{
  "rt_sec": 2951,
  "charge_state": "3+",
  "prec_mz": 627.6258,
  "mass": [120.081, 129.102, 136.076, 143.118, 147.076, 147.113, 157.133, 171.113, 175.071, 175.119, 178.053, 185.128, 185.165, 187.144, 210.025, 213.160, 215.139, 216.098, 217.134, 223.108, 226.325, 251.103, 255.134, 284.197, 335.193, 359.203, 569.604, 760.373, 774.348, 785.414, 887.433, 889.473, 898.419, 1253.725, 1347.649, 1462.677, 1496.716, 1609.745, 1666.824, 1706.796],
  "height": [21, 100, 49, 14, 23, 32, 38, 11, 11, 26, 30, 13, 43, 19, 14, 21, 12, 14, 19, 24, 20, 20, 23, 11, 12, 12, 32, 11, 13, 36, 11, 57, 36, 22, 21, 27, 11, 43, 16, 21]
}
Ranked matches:
1. SSPFDNRLNVDDADSTK (good, 90%)
Mods: none; Formula: C77H121N23O32; Calculated monoisotopic mass: 1879.8548 Da; Backbone bonds with an ion: 6 of 16; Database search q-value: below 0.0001; Source protein: Secretogranin-3 (Scg3, P47868); Taxon: Rattus norvegicus
Annotation: 120.081 Imm-F | 129.102 y1-H2O | 147.076 a2 | 147.113 y1 | 175.071 b2 | 335.193 y3 | 569.604 y15+++ | 1347.649 y12 | 1462.677 y13 | 1609.745 y14 | 1706.796 y15

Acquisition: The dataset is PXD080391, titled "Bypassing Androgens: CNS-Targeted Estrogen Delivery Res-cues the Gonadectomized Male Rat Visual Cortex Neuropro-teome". The material is from Rattus norvegicus. Visual cortex homogenized in 8 M urea, reduced, alkylated, trypsin digested, C18 cleanup; nanoLC on PepMap Neo C18 with Orbitrap Exploris 480, positive mode, DDA (90 min gradient) and DIA (60 min, variable 8 m/z windows). Experimental condition: strain: Brown Norway; material: visual cortex. The proteins underwent trypsin digestion. Instrument = Orbitrap Exploris 480.